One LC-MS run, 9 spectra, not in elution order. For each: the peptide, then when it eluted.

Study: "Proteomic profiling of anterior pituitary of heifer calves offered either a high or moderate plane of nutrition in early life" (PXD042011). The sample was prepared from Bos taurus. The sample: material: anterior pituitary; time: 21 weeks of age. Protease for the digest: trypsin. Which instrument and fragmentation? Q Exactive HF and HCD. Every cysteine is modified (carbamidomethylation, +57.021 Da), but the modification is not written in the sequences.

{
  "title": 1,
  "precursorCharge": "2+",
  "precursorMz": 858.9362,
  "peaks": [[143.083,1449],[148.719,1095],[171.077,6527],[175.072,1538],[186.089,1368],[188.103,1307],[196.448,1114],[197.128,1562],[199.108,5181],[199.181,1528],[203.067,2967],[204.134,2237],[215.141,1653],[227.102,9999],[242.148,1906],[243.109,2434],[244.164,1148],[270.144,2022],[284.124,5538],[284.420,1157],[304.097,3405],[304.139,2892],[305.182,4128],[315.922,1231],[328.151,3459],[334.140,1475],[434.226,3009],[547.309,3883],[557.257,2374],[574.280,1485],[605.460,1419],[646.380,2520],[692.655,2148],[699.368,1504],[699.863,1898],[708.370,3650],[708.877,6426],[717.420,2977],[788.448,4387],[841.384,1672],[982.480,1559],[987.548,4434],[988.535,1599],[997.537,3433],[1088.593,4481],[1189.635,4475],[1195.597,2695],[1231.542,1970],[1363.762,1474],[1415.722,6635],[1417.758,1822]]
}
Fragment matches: 204.134 y2 | 305.182 y3 | 434.226 y4 | 547.309 y5 | 646.380 y6 | 717.420 y7 | 788.448 y8 | 987.548 y10 | 1088.593 y11 | 1189.635 y12 | 1415.722 y14 | 708.370 y14^2+ | 203.067 b2 | 699.368 y14-18^2+ | 699.863 y14-17^2+ | 284.124 b3-18 | 175.072 a2 | 143.083 internal AA | 197.128 internal VP | 199.108 internal PE-28 | 227.102 internal PE | 242.148 internal AAV | 328.151 internal PET | 557.257 internal PETTQ
Putative IDs: {"DSVPETTQAAAVLETGK": "99%"}
Elution time: 49.7 minutes

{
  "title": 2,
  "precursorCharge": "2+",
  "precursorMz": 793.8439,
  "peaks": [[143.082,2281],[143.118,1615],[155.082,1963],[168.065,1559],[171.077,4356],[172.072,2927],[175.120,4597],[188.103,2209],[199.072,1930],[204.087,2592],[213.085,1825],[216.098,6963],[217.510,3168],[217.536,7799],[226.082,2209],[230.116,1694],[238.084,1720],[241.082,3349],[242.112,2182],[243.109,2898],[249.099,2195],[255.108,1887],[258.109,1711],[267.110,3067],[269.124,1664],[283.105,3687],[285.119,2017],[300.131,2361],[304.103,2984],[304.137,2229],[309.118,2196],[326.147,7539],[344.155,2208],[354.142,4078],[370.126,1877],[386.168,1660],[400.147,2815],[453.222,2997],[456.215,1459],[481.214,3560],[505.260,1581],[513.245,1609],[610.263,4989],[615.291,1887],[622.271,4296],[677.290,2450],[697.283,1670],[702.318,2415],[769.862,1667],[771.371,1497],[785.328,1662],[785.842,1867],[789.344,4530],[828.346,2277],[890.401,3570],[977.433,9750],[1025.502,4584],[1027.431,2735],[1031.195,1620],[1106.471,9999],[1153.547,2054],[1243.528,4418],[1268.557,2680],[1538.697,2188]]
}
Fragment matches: 175.120 y1 | 615.291 y4 | 702.318 y5 | 789.344 y6 | 890.401 y7 | 977.433 y8 | 1106.471 y9 | 1243.528 y10 | 622.271 y10^2+ | 216.098 b2 | 344.155 b3 | 481.214 b4 | 610.263 b5 | 697.283 b6 | 386.168 y6-18^2+ | 677.290 y11-18^2+ | 199.072 b2-17 | 326.147 b3-18 | 188.103 a2 | 453.222 a4 | 785.328 prec-17^2+ | 249.099 internal HE-18 | 267.110 internal HE | 354.142 internal HES
Putative IDs: {"SQQHESTSSYNYR": "99%"}
Elution time: 13.8 minutes

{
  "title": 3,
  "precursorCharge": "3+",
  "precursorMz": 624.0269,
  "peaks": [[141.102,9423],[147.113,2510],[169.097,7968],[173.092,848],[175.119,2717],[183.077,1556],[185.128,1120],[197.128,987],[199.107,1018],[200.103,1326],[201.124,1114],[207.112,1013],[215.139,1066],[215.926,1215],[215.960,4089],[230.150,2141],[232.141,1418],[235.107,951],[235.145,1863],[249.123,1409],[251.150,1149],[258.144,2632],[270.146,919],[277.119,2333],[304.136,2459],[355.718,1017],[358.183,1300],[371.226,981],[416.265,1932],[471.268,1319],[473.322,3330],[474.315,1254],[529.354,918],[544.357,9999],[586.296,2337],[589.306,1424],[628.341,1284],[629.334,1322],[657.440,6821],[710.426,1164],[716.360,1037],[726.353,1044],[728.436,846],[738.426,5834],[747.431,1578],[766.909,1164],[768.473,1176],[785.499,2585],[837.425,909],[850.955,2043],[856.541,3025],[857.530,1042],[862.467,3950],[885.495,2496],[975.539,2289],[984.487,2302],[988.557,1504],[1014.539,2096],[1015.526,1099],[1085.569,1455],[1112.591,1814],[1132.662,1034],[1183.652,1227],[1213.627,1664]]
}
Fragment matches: 147.113 y1 | 473.322 y4 | 544.357 y5 | 657.440 y6 | 785.499 y7 | 856.541 y8 | 1132.662 y10 | 358.183 b3 | 471.268 b4 | 738.426 b7 | 885.495 b8 | 1014.539 b9 | 1085.569 b10 | 1213.627 b11 | 768.473 y7-17 | 710.426 a7
Putative IDs: {"SNRLPGIFEAQIAGLRK": "99%"}
Elution time: 63.2 minutes

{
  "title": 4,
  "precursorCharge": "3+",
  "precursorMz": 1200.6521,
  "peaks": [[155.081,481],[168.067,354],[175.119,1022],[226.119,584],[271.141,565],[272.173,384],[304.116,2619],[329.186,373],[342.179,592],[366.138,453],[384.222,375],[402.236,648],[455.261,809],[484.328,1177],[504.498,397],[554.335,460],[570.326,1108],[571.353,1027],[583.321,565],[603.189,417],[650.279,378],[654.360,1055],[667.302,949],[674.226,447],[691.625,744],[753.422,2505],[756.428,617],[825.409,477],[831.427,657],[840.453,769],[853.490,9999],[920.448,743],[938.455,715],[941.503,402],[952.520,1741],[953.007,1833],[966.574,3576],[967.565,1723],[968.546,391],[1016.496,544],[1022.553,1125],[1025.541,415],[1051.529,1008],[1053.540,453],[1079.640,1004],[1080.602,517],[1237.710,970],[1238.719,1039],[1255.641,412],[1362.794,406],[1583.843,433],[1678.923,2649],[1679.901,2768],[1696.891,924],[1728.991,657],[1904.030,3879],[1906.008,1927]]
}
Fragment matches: 175.119 y1 | 484.328 y4 | 571.353 y5 | 756.428 y7 | 853.490 y8 | 966.574 y9 | 1079.640 y10 | 1237.710 y12 | 1678.923 y16 | 1904.030 y19 | 952.520 y19^2+ | 271.141 b3 | 342.179 b4 | 455.261 b5 | 583.321 b6 | 654.360 b7 | 753.422 b8 | 840.453 b9 | 941.503 b10 | 1255.641 b13 | 1583.843 b17 | 1696.891 b18 | 554.335 y5-17 | 1022.553 b11-18 | 1679.901 b18-17 | 155.081 internal PG | 226.119 internal PGA | 384.222 internal QAAL | 1238.719 y12 isotope
Putative IDs: {"AQAALQAVSTVQSGSLALPGAPTNEGTILPGQSPVLR": "99%"}
Elution time: 88.0 minutes

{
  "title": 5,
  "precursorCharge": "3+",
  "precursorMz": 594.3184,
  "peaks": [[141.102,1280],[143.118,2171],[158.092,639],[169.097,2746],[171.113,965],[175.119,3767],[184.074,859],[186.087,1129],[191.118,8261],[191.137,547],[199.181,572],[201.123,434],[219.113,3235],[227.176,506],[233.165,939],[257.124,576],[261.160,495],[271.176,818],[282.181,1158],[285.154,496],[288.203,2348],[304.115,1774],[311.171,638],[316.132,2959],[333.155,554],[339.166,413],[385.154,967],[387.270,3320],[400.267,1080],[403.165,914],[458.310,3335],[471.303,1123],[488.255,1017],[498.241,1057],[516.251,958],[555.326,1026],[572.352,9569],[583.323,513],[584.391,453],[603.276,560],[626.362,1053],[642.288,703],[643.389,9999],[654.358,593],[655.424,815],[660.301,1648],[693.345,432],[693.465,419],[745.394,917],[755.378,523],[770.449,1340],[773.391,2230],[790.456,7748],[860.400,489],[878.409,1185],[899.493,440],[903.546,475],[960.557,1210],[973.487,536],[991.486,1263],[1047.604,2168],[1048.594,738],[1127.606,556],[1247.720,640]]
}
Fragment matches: 175.119 y1 | 288.203 y2 | 387.270 y3 | 458.310 y4 | 572.352 y5 | 643.389 y6 | 790.456 y7 | 903.546 y8 | 960.557 y9 | 1047.604 y10 | 1247.720 y12 | 219.113 b2 | 878.409 b9 | 991.486 b10 | 158.092 y1-17 | 271.176 y2-17 | 555.326 y5-17 | 626.362 y6-17 | 860.400 b9-18 | 973.487 b10-18 | 191.118 a2 | 141.102 internal PA-28 | 143.118 internal GL-28 | 169.097 internal PA | 171.113 internal GL | 186.087 internal AN | 201.123 internal SL | 233.165 internal LF-28 | 257.124 internal ANA | 261.160 internal LF | 285.154 internal NAV | 316.132 internal PAM[+15.9949] | 333.155 internal FAN | 403.165 internal PAM[+15.9949]S | 516.251 internal PAM[+15.9949]SL
Putative IDs: {"AFPAM[+15.9949]SLSGLFANAVLR": "99%"}
Elution time: 98.4 minutes

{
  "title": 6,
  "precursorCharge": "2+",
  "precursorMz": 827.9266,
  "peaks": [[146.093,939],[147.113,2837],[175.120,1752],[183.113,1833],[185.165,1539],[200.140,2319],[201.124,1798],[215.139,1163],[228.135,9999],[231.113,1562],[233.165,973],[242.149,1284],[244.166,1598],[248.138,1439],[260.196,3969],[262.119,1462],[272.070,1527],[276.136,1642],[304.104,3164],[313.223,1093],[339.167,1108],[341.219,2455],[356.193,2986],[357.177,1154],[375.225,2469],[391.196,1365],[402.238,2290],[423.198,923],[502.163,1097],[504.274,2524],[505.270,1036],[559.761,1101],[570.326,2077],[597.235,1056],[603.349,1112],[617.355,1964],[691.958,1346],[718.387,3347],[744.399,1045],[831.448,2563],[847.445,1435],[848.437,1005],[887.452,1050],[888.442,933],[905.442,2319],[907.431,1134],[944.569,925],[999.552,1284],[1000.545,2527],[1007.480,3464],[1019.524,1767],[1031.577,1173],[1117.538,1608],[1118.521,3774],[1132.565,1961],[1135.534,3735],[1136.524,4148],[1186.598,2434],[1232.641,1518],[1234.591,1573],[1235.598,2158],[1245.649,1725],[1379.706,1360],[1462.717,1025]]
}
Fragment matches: 175.120 y1 | 391.196 y3 | 504.274 y4 | 603.349 y5 | 718.387 y6 | 831.448 y7 | 1031.577 y9 | 1232.641 y11 | 1379.706 y12 | 276.136 b2 | 423.198 b3 | 1462.717 b13-18 | 248.138 a2
Putative IDs: {"QFFNSSIIDVLSER": "98%"}
Probable second peptide in the scan: AGVLSQADYLNLVQCETLEDLK, 3+, precursor 827.08. Ions: 147.113 y1 | 228.135 b3 | 260.196 y2 | 341.219 b4 | 375.225 y3 | 617.355 y5 | 847.445 y7 | 905.442 b9 | 1007.480 y8 | 1132.565 b11 | 1135.534 y9 | 1245.649 b12
Elution time: 95.2 minutes

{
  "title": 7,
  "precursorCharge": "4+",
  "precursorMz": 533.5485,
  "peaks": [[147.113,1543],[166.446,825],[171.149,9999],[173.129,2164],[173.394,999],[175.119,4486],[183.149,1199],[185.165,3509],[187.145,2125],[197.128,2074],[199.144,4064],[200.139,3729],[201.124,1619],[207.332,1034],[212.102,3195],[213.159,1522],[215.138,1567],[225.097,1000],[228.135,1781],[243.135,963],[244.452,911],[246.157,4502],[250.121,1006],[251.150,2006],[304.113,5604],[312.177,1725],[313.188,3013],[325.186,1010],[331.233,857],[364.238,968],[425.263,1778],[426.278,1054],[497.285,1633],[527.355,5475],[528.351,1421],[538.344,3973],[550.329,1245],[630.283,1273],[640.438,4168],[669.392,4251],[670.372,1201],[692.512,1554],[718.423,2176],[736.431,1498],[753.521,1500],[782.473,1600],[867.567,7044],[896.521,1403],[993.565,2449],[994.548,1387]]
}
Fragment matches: 175.119 y1 | 312.177 y2 | 425.263 y3 | 538.344 y4 | 669.392 y5 | 782.473 y6 | 896.521 y7 | 993.565 y8 | 497.285 y8^2+ | 213.159 b2 | 550.329 b5 | 736.431 b7 | 718.423 b7-18 | 185.165 a2 | 325.186 internal PNL
Putative IDs: {"VLIHSVSLDSSPNLMLLHR": "99%"}
Elution time: 68.8 minutes

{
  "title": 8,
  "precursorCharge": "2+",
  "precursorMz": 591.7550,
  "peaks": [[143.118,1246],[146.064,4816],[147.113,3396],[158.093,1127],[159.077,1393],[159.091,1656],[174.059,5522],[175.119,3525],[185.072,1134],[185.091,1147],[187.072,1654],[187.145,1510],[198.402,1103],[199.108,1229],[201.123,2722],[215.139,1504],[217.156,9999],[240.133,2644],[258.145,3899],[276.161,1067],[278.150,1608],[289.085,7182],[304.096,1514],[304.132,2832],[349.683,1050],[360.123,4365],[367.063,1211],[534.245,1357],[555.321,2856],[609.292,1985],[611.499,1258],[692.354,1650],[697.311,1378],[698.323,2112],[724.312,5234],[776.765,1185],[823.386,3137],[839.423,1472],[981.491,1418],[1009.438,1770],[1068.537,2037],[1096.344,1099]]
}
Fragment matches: 147.113 y1 | 609.292 y5 | 724.312 y6 | 823.386 y7 | 1009.438 y9 | 174.059 b1 | 289.085 b2 | 360.123 b3 | 258.145 y2-18 | 146.064 a1 | 159.077 internal DA-28 | 187.072 internal DA
Putative IDs: {"[+42.0106]-MDAVDTTMEK": "99%"}
Elution time: 48.7 minutes

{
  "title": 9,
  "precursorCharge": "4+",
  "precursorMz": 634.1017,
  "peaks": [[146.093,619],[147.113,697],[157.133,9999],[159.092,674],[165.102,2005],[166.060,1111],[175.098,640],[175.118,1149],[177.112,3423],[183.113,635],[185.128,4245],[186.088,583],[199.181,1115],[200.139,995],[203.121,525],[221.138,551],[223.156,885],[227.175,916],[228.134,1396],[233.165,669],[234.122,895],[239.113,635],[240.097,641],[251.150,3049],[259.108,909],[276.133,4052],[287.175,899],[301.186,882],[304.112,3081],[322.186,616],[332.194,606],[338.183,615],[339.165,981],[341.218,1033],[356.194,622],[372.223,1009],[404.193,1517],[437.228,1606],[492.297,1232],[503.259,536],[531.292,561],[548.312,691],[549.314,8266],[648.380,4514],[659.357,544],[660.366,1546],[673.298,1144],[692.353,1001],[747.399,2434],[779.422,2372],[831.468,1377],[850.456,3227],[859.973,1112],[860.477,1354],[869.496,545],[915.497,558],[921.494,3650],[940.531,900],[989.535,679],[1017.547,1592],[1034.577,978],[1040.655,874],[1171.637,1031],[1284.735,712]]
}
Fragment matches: 175.118 y1 | 322.186 y2 | 492.297 y4 | 549.314 y5 | 648.380 y6 | 779.422 y7 | 850.456 y8 | 921.494 y9 | 1034.577 y10 | 1171.637 y11 | 1284.735 y12 | 859.973 y16^2+ | 185.128 b2 | 332.194 b3 | 1017.547 y10-17 | 915.497 y17-17^2+ | 157.133 a2 | 200.139 internal QV-28 | 223.156 internal IH-28 | 228.134 internal QV | 239.113 internal TH | 251.150 internal IH | 276.133 internal FQ | 338.183 internal THV | 356.194 internal QQV | 404.193 internal FQQ | 503.259 internal FQQV
Putative IDs: {"ALFQQVQPTHVIHLAAMVGGLFR": "99%"}
Probable second peptide in the scan: NMADQIIQEISGQIQSK, 3+, precursor 634.99. Ions: 147.113 y1 | 660.366 y6 | 673.298 b6 | 747.399 y7 | 860.477 y8
Elution time: 97.7 minutes